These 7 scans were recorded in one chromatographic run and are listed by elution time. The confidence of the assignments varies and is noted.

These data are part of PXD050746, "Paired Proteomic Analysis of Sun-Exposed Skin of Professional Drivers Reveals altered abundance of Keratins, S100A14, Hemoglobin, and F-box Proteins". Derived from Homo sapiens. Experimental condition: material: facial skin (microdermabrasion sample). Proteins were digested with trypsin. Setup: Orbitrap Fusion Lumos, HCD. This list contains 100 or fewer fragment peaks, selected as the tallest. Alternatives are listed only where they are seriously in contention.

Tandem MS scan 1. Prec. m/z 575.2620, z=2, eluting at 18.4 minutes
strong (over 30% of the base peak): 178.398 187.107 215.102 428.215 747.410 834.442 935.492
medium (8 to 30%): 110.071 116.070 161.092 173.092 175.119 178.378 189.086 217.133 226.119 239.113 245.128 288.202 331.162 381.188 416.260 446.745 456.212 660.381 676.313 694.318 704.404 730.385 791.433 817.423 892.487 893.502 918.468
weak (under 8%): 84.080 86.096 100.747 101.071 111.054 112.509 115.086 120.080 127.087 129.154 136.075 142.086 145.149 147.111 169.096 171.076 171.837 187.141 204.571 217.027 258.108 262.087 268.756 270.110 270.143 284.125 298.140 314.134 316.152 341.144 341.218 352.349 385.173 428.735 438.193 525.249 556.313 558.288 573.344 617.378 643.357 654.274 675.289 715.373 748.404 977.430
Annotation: 116.070 is y(1) +P, 173.092 is y(2) +G, 456.212 is y(5) +PAD, 239.113 is b(2) +HT, 381.188 is b(4) +AA, 694.318 is b(7) +PTD, 977.430 is b(10) +PAD, 270.110 is y(3)-H2O, 341.144 is y(4)-H2O, 438.193 is y(5)-H2O, 654.274 is y(7)-H2O, 676.313 is b(7)-H2O, 110.071 is imm H
Top hit: HTAAPTDPADGP 0.75; other 0.25

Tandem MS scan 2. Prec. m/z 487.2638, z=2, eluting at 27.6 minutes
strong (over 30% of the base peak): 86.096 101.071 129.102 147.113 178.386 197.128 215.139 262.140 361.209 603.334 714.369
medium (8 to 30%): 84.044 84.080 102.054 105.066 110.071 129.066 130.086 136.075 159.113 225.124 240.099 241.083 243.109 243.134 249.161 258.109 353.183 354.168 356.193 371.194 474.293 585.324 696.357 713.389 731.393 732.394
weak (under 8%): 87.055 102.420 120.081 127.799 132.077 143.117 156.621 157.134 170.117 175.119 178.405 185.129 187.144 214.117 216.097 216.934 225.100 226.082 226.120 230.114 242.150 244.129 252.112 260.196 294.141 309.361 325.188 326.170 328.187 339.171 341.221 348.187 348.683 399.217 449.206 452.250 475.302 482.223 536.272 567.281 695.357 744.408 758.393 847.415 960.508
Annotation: 147.113 is y(1) +K, 262.140 is y(2) +D, 361.209 is y(3) +V, 474.293 is y(4) +I, 603.334 is y(5) +E, 731.393 is y(6) +Q, 243.134 is b(2) +EI, 371.194 is b(3) +Q, 129.102 is y(1)-H2O, 130.086 is y(1)-NH3, 244.129 is y(2)-H2O, 585.324 is y(5)-H2O, 713.389 is y(6)-H2O, 714.369 is y(6)-NH3, 225.124 is b(2)-H2O, 353.183 is b(3)-H2O, 354.168 is b(3)-NH3, 482.223 is b(4)-H2O, 695.357 is b(6)-NH3, 102.054 is a(1), 215.139 is a(2), 230.114 is internal-QE-CO, 240.099 is internal-QE-H2O, 242.150 is internal-IQ, 258.109 is internal-QE, 328.187 is internal-IVD, 84.044 is imm E-H2O, 84.080 is imm K-NH3, 86.096 is imm L/I, 101.071 is imm Q
Top hit: EIQEIVDK 0.99
Modified residues: none
Chemical formula: C42H72N10O16
Taxon: Homo sapiens
Order taken from the database: E1-I2

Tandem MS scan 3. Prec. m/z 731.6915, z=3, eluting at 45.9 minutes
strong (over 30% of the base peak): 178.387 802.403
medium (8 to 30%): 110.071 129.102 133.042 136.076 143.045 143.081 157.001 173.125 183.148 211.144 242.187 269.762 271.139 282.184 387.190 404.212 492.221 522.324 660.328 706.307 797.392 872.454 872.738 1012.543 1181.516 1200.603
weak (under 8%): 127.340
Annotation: 404.212 is y(3) +QEK, 660.328 is y(6) +GAQ, 802.403 is y(8) +AA, 1012.543 is y(10) +PL, 492.221 is b(5), 706.307 is b(7) +VD, 1181.516 is b(11), 129.102 is y(1)-H2O, 387.190 is y(3)-NH3, 173.125 is a(2), 271.139 is internal-AAGA, 110.071 is imm H, 133.042 is imm C(cam)
Top hit: VTGD[Dehydrated]HVDLTTC[Carbamidomethyl]PLAAGAQQEK 0.25; VT[Dehydrated]GDHVDLTTC[Carbamidomethyl]PLAAGAQQEK 0.05; VTGDHVD[Dehydrated]LTTC[Carbamidomethyl]PLAAGAQQEK 0.05; other 0.65
Positional isomers that this scan does not fully resolve.

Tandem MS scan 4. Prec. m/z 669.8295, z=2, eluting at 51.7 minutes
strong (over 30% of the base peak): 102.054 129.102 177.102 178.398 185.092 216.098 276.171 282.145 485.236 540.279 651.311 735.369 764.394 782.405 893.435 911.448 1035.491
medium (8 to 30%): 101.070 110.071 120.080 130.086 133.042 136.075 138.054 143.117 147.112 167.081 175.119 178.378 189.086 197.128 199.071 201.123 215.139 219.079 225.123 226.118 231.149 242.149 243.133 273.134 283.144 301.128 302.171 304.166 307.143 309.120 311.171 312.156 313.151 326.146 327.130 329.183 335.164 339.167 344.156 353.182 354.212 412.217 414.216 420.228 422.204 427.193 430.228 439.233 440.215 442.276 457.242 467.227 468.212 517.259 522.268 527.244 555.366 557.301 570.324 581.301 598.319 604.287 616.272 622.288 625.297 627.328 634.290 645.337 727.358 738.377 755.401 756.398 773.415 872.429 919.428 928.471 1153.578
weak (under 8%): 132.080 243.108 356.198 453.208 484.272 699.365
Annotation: 147.112 is y(1) +K, 307.143 is y(2) +C[Carbamidomethyl], 420.228 is y(3) +L, 622.288 is y(5) +SD, 735.369 is y(6) +L, 872.429 is y(7) +H, 1035.491 is y(8) +Y, 304.166 is b(2) +[Carbamidomethyl]-FV, 467.227 is b(3) +Y, 604.287 is b(4) +H, 919.428 is b(7) +LSD, 129.102 is y(1)-H2O, 130.086 is y(1)-NH3, 699.365 is b(5)-H2O, 177.102 is a(1), 276.171 is a(2), 439.233 is a(3), 414.216 is internal-YHL, 453.208 is internal-HLSD, 110.071 is imm H, 120.080 is imm F, 133.042 is imm C(cam), 136.075 is imm Y
Top hit: [Carbamidomethyl]-FVYHLSDLC[Carbamidomethyl]K 0.70; other 0.30

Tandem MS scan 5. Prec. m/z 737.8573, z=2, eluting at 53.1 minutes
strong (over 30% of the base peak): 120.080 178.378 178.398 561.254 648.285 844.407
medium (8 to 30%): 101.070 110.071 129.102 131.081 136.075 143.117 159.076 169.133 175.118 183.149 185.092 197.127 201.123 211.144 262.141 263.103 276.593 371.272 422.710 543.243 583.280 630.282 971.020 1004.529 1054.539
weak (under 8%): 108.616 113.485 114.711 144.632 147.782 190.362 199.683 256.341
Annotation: 262.141 is y(2) +DK, 561.254 is y(5) +PSD, 648.285 is y(6) +S, 844.407 is y(8) +PV, 422.710 is y(8)++, 1054.539 is y(10) +PL, 159.076 is b(2) +SA, 129.102 is y(1)-H2O, 543.243 is y(5)-H2O, 630.282 is y(6)-H2O, 131.081 is a(2), 169.133 is internal-PV-CO, 183.149 is internal-PL-CO, 185.092 is internal-SP, 197.127 is internal-PV, 211.144 is internal-PL, 263.103 is internal-FD, 120.080 is imm F
Top hit: SAFDPLPVSPSDDK 0.90
Modified residues: none
Chemical formula: C65H99N15O24
Taxon: Homo sapiens
Order taken from the database: S1-A2, F3-D4, P5-L6, P7-V8, P10-D12, D13-K14

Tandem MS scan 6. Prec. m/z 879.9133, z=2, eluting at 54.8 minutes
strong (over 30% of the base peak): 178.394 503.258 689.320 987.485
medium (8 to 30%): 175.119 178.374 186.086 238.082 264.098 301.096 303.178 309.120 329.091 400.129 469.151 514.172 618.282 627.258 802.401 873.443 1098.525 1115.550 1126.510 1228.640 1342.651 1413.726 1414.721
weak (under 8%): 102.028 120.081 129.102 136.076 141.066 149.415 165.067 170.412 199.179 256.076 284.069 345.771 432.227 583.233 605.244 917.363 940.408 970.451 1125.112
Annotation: 175.119 is y(1) +R, 303.178 is y(3) +AG, 503.258 is y(5) +AE, 618.282 is y(6) +D, 120.081 is imm F, 136.076 is imm Y
Top hit: KAYFGGEARC[Carbamidomethyl]DAEAGR via the M+1 peak 0.85; other 0.15
Modified residues: carbamidomethylation on C10
Chemical formula: C73H112N24O25S
Taxon: Homo sapiens
Order taken from the database: K1-C10, A12-E13, A14-G15

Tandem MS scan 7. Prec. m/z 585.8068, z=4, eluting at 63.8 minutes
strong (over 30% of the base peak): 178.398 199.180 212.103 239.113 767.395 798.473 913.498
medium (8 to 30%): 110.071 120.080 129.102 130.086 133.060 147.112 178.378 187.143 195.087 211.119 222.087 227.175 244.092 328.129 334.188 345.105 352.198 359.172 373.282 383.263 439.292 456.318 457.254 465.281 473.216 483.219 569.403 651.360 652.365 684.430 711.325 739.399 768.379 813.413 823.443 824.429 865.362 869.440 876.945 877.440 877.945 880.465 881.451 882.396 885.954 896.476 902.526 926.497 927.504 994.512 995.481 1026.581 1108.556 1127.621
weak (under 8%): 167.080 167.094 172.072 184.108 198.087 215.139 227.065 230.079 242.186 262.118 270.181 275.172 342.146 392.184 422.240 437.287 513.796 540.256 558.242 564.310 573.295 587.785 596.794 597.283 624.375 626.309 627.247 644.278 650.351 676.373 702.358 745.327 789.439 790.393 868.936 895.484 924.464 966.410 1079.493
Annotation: 147.112 is y(1) +K, 373.282 is y(3) +LI, 187.143 is y(3)++, 789.439 is y(6) +D[Carbamidomethyl]IM, 702.358 is y(12)++, 227.175 is b(2) +II, 465.281 is b(4) +TH, 676.373 is b(6) +PN, 823.443 is b(7) +F, 994.512 is b(9) +NG, 1108.556 is b(10) +N, 129.102 is y(1)-H2O, 130.086 is y(1)-NH3, 242.186 is y(2)-H2O, 596.794 is b(11)-NH3++, 199.180 is a(2), 437.287 is a(4), 110.071 is imm H, 120.080 is imm F
Top hit: IITHPNFNGNTLDND[Carbamidomethyl]IMLIK 0.35; IITHPNFNGNTLDNDIM[Carbamidomethyl]LIK 0.25; IITHPNFNGNTLD[Carbamidomethyl]NDIMLIK 0.15; other 0.25
Positional isomers that this scan does not fully resolve.